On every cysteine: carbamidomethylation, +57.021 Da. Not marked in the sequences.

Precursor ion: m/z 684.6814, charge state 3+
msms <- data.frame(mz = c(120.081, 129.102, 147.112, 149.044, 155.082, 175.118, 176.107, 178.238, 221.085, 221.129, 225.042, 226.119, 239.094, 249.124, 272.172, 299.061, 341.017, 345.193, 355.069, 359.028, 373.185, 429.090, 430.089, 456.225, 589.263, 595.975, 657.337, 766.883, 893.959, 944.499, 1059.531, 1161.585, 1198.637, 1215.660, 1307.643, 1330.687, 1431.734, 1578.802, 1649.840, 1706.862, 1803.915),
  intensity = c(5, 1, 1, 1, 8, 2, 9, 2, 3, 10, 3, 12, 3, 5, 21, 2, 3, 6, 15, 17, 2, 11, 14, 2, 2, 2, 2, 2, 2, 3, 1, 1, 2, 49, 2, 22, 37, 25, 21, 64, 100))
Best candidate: FTPGAFTN[Deamidated]QIQAAFREPR
Assignment confidence: 0.95
Mods: deamidation on N8 | Elemental formula: C93H138N26O27 | Calculated mass: 2051.0225 Da | Bond coverage: 9 of 17 | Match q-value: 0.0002
What each peak is: 120.081 immonium F, 155.082 internal-PG, 175.118 y1, 221.129 a2, 226.119 internal-PGA, 249.124 b2, 272.172 y2, 373.185 internal-PGAF, 456.225 b5-H2O, 589.263 internal-PGAFTN[Deamidated], 657.337 y11-NH3²⁺, 1198.637 y10-NH3, 1215.660 y10, 1330.687 y11, 1431.734 y12, 1578.802 y13, 1649.840 y14, 1706.862 y15, 1803.915 y16

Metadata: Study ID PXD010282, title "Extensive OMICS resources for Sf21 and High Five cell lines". The study's record names Spodoptera frugiperda and Trichoplusia ni. The sample: strain: High Five; material: cells; extract: tryptic peptides, high pH reversed-phase prefractionated; method: MaxQuant Andromeda peak list, HCD FTMS. The proteins were cleaved with trypsin. Fragments with a clear isotope pattern were recalculated as singly charged ions.